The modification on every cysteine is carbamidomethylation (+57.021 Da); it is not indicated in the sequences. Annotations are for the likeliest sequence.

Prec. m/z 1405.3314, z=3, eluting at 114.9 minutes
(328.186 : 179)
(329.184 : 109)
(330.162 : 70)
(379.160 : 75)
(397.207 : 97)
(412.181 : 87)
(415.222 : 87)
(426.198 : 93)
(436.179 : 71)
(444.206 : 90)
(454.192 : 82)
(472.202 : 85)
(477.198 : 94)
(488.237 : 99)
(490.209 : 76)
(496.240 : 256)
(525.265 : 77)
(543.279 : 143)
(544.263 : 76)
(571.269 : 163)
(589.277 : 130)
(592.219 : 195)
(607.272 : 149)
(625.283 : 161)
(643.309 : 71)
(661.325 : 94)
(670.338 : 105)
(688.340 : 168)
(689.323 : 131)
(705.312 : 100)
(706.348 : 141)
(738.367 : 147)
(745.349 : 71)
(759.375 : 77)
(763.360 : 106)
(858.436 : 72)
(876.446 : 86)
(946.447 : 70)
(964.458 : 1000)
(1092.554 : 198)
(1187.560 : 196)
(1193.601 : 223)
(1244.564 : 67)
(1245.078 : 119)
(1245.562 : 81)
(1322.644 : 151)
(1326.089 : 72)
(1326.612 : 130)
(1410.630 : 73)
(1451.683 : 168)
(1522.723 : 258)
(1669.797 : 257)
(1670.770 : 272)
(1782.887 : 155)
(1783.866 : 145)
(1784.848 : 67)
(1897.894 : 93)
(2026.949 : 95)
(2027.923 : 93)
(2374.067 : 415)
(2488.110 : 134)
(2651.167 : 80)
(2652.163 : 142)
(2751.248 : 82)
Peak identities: y4 496.240 | y5 +E 625.283 | y6 +L 738.367 | y8 +PE 964.458 | y9 +K 1092.554 | y10 +T 1193.601 | y11 +E 1322.644 | y12 +E 1451.683 | y13 +A 1522.723 | y14 +F 1669.797 | y15 +L 1782.887 | y16 +D 1897.894 | y17 +E 2026.949 | y20 +PSY 2374.067 | y20(2+) 1187.560 | y21 +N 2488.110 | y21(2+) 1244.564 | y22 +Y 2651.167 | y22(2+) 1326.089 | b3 +VDL 328.186 | b4 +S 415.222 | b5 +Q 543.279 | b6 +Y 706.348 | b7 +G 763.360 | b8 +I 876.446 | y5-H2O 607.272 | y8-H2O 946.447 | b4-H2O 397.207 | b5-H2O 525.265 | b6-H2O 688.340 | b6-NH3 689.323 | b7-H2O 745.349 | b8-H2O 858.436 | int. TEV 330.162 | int. SQY 379.160 | int. SQYG 436.179 | int. DLSQ 444.206 | int. PSYE 477.198 | int. EETK 488.237 | int. PSYEDL 705.312 | y22+i 2652.163
Assignment: VDLSQYGITGTTEVVYNPSYEDLFAEETKPELEGYEK
Reliability: 99%
Modified residues: none
Theoretical neutral mass: 4212.9791 Da
Mass error: -1.6 ppm
Matched intensity: 72%
Backbone bonds with an ion: 22 of 36

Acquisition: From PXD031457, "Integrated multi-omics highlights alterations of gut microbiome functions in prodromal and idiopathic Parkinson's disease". Protease for the digest: trypsin. Mass spectrometer: Q Exactive HF.